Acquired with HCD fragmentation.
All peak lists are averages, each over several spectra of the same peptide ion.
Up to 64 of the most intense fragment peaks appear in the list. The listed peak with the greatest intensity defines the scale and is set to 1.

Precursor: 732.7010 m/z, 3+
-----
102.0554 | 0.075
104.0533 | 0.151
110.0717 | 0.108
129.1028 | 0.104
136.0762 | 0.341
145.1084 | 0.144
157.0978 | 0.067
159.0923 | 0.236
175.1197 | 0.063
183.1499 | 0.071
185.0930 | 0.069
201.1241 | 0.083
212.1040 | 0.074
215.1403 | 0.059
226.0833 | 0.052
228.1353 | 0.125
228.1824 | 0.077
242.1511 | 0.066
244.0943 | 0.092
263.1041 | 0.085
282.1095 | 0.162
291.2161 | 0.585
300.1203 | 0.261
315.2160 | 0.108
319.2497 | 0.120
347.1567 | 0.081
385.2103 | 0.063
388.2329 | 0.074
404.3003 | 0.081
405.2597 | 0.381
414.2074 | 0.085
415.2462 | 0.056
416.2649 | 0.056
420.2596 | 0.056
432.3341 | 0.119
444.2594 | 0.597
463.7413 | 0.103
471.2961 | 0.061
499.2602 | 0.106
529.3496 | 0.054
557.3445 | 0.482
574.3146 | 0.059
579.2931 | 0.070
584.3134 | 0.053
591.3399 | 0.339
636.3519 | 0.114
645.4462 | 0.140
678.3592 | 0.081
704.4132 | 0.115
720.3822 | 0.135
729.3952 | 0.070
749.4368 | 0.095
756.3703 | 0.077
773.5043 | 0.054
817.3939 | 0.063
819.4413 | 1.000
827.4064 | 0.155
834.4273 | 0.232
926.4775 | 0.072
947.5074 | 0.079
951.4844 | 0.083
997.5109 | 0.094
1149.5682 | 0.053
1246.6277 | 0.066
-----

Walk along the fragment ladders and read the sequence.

The precursor has m/z 732.7010 and charge 3+, which gives a neutral mass of 2195.081 Da.

Here is the y series, read from the C-terminus and starting from water plus a proton (19.018):
y1 291.2161: +272.1983 = K(+144.10)
y2 405.2597: +114.0436 = N
y3 591.3399: +186.0802 = W
y4 720.3822: +129.0423 = E
y5 834.4273: +114.0451 = N
y6 947.5074: +113.0801 = L/I
y8 1149.5682: +202.0608 = maybe A + M, or C + V, or D + S; order not shown
y9 1246.6277: +97.0595 = P
Subtract the last y ion from the whole peptide (MH+): 949.46 = a gap of unknown composition

b series, read from the N-terminus, beginning at a proton (1.007):
b2 315.2160: +314.2087 = maybe A + V, or G + L/I, after taking off the terminal +144.10; order not shown
b3 444.2594: +129.0434 = E
b4 557.3445: +113.0851 = L/I
b5 704.4132: +147.0687 = F
b6 819.4413: +115.0281 = D

The complement of y 1246.6277 lies 131.03 from b 819.4413: M

From these steps alone: {314.2087}ELFDMP{202.0608}LNEWNK(itraq4). Read L as L or I.

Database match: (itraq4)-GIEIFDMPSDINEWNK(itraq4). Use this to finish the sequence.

314.2087 = (itraq4)-GI (calculated 314.208)
202.0608 = SD (calculated 202.059)
Whole peptide: calculated 2195.081 Da, measured 2195.081.

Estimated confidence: 99%
Peaks accounted for:
immonium E: 102.0554
immonium M: 104.0533
intact tag: 145.1084
internal-PS-CO: 157.0978
immonium W: 159.0923
internal-PS: 185.0930
internal-NE-H2O: 226.0833
internal-IN: 228.1353
internal-NE: 244.0943
internal-FD: 263.1041
internal-PSD-H2O: 282.1095
y1: 291.2161
internal-PSD: 300.1203
b2: 315.2160
y2-NH3: 388.2329
y2: 405.2597
a3: 416.2649
b3: 444.2594
a4: 529.3496
b4: 557.3445
y3-NH3: 574.3146
y3: 591.3399
b5: 704.4132
y4: 720.3822
y5-NH3: 817.3939
b6: 819.4413
y5: 834.4273
y6: 947.5074
y8: 1149.5682
y9: 1246.6277